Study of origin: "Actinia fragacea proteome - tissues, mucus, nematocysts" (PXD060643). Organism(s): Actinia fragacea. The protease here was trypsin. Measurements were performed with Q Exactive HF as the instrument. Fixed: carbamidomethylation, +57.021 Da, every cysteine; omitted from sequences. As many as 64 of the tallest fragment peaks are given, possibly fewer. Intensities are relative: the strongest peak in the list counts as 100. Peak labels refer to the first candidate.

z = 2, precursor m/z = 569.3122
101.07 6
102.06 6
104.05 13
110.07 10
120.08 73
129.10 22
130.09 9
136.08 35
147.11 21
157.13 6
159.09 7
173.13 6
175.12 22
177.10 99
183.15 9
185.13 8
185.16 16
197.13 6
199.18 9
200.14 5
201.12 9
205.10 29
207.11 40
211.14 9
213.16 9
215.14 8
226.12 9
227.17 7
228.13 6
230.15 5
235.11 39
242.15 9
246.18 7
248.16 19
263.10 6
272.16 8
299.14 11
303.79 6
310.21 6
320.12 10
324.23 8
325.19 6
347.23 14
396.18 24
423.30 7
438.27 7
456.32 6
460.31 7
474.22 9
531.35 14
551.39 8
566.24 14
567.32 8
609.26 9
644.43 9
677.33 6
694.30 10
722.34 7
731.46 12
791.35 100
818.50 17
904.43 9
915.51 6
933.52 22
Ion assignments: 147.11 -> y1 +K, 248.16 -> y2 +T, 347.23 -> y3 +V, 460.31 -> y4 +L, 531.35 -> y5 +A, 644.43 -> y6 +L, 731.46 -> y7 +S, 818.50 -> y8 +S, 933.52 -> y9 +D, 205.10 -> b2 +GF, 320.12 -> b3 +D, 129.10 -> y1-H2O, 130.09 -> y1-NH3, 230.15 -> y2-H2O, 915.51 -> y9-H2O, 177.10 -> a2, 272.16 -> int SLA, 120.08 -> imm. F
Peptide: GFDSSLALVTK
Reliability: 99%
Molecular formula: C51H84N12O17; Calculated monoisotopic mass: 1136.6077 Da; Intensity explained: 40%; Bonds covered: 9 of 10; Source protein: Esterase OVCA2-like (LOC116289044, A0A6P8H8F6); Position in protein: 91-101; Observed mass: 1136.610 Da; Stretches of unproven order: G1-F2
Probably mixed in: SFIPQMMER/2 at m/z 569.77, with 175.12 -> y1, 235.11 -> b2, 566.24 -> y4, 694.30 -> y5, 791.35 -> y6, 904.43 -> y7